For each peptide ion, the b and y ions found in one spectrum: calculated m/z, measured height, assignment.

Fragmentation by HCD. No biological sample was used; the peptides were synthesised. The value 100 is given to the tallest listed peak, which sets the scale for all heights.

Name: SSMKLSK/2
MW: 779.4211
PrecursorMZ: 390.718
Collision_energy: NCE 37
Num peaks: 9
147.113 100 y1
175.071 27 b2
234.145 97 y2
303.686 8 y5++
347.229 63 y3
475.324 38 y4
547.291 15 b5
606.364 32 y5
693.396 13 y6

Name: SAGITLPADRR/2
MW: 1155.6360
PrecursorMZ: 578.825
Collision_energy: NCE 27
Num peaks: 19
159.076 2 b2
175.119 20 y1
216.098 15 b3
307.672 7 y5++
329.182 10 b4
331.220 100 y2
364.214 4 y6++
414.738 11 y7++
430.230 14 b5
471.280 4 y8++
499.791 16 y9++
535.309 4 y10++
543.314 26 b6
614.337 35 y5
711.404 1 b8
727.421 5 y6
826.430 21 b9
828.469 14 y7
982.532 7 b10

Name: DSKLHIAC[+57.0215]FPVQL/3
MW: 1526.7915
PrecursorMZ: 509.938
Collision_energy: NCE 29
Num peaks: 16
132.102 29 y1
203.066 3 b2
260.160 13 y2
383.216 1 b7++
444.245 1 b4
463.232 23 b8++
536.766 100 b9++
581.304 3 b5
585.292 35 b10++
634.826 22 b11++
694.388 3 b6
698.856 4 b12++
765.425 2 b7
925.456 3 b8
1072.524 15 b9
1268.646 2 b11